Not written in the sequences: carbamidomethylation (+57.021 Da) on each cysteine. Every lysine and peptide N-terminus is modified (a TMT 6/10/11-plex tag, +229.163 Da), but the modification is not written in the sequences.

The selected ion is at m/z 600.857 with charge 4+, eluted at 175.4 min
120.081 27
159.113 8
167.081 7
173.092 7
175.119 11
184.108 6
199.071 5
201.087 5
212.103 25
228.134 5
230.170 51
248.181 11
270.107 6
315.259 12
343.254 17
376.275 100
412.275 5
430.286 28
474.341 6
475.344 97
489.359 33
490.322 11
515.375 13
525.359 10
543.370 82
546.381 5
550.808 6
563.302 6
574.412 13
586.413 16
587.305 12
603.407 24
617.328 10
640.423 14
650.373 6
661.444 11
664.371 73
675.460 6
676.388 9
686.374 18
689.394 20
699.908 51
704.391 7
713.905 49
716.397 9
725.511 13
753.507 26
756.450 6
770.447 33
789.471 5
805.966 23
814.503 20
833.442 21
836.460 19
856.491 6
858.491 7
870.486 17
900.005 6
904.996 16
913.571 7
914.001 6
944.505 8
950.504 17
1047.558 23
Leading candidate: LCNVLDRLNVIAESVVK [99%]
Formula: C100[13C]8H188N26[15N]2O30S | Intensity explained: 46% | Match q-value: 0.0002 | Source protein: Polyphosphoinositide phosphatase (FIG4, Q92562) | Taxon: Homo sapiens | Order taken from the database: C2-N3, L5-D6, L8-N9
Fragment ions:
120.081 27 none
159.113 8 none
167.081 7 none
173.092 7 int AE-CO
175.119 11 none
184.108 6 none
199.071 5 none
201.087 5 int AE
212.103 25 none
228.134 5 int LN
230.170 51 whole tag
248.181 11 none
270.107 6 none
315.259 12 a1
343.254 17 b1
376.275 100 y1
412.275 5 none
430.286 28 none
474.341 6 none
475.344 97 y2
489.359 33 none
490.322 11 none
515.375 13 none
525.359 10 none
543.370 82 none
546.381 5 none
550.808 6 b7++
563.302 6 none
574.412 13 y3
586.413 16 none
587.305 12 none
603.407 24 none
617.328 10 b3
640.423 14 none
650.373 6 none
661.444 11 y4
664.371 73 b9++
675.460 6 none
676.388 9 none
686.374 18 none
689.394 20 none
699.908 51 none
704.391 7 none
713.905 49 b10++
716.397 9 b4
725.511 13 none
753.507 26 none
756.450 6 none
770.447 33 b11++
789.471 5 none
805.966 23 b12++
814.503 20 none
833.442 21 none
836.460 19 none
856.491 6 none
858.491 7 none
870.486 17 b13++
900.005 6 none
904.996 16 b14-H2O++
913.571 7 none
914.001 6 b14++
944.505 8 b6
950.504 17 none
1047.558 23 none

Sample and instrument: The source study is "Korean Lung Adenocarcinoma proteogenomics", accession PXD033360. Species: Homo sapiens. Sample conditions: material: lung tissue; clinical group: never-smoker lung adenocarcinoma without EGFR or ALK alteration; extract: tryptic peptides, high-pH reversed-phase fraction, global proteome; fraction: 1. The digest was prepared with trypsin. Fragment spectra were generated by HCD and measured on Q Exactive.